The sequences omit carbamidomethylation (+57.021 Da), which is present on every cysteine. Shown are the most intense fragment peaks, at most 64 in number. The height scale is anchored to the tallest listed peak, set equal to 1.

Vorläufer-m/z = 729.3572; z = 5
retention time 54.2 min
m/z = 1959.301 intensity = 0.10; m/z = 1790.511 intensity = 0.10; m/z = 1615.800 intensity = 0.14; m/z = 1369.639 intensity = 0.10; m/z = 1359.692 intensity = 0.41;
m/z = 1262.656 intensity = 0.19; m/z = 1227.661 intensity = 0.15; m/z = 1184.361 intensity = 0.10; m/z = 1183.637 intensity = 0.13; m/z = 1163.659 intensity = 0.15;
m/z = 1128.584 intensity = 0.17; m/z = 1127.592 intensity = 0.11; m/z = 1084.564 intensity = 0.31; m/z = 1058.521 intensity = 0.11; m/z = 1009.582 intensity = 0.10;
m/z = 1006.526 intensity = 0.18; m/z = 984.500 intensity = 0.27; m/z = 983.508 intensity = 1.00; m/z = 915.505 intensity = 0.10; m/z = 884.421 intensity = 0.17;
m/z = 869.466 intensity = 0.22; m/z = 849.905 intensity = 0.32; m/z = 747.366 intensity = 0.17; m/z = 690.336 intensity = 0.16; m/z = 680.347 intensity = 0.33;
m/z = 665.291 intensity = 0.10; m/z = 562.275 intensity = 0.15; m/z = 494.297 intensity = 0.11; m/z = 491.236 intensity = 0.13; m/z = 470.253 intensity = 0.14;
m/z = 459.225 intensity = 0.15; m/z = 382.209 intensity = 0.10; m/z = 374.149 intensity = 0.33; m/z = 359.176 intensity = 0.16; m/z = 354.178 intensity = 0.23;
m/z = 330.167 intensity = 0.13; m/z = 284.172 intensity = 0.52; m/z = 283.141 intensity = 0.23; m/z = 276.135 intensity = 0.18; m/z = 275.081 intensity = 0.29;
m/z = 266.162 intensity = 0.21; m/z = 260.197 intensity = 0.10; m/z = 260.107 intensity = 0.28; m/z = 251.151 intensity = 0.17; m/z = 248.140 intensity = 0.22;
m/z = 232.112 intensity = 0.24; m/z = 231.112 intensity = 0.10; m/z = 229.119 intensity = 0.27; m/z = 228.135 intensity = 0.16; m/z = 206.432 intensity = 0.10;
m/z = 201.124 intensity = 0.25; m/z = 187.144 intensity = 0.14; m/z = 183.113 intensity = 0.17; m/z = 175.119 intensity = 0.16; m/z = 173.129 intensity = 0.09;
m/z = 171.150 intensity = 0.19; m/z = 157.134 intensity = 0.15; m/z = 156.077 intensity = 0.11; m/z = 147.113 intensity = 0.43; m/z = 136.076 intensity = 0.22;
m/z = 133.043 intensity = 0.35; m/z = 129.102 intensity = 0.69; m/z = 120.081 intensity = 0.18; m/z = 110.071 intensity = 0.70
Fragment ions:
  147.113 y1 +K
  284.172 y2 +H
  470.253 y3 +W
  869.466 y7
  1006.526 y8 +H
  1262.656 y11 +GQA
  1359.692 y12 +P
  680.347 y12(2+)
  747.366 b7
  884.421 b8 +H
  983.508 b9 +V
  1369.639 b13
  849.905 b16(2+) +TLD
  1058.521 b30(3+)
  129.102 y1-H2O
  266.162 y2-H2O
  1128.584 y20-H2O(2+)
  382.209 b3-NH3
  283.141 int PGQ
  330.167 int IES
  354.178 int PGQA
  359.176 int CVV
  374.149 int NCV
  491.236 int PGQAH
  562.275 int PGQAHA
  110.071 immonium H
  133.043 immonium C(cam)
Assignment: RIESSSSHVAEGETLDLNCVVPGQAHAQVTWHK
Estimated confidence: 90%
Other candidates: -
Molecular formula: C155H244N48O52S; Calculated monoisotopic mass: 3641.7645 Da; Precursor error: -4.1 ppm; From protein: Basement membrane-specific heparan sulfate proteoglycan core protein (HSPG2, P98160); Protein positions: 2730-2762; Taxon: Homo sapiens; Precursor neutral mass: 3641.750 Da; Order not shown by the fragments: R1-S7, A10-E13, T14-D16, L17-V21, G23-A25, A27-T30

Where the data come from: Sample organism: Homo sapiens. Experimental condition: clinical group: histologically normal; time: adult; material: rectum; extract: basic reversed-phase peptide fractionation; method: basic reversed-phase fractionation, LTQ Orbitrap Elite; fraction: 13. Fragment ions were generated by HCD.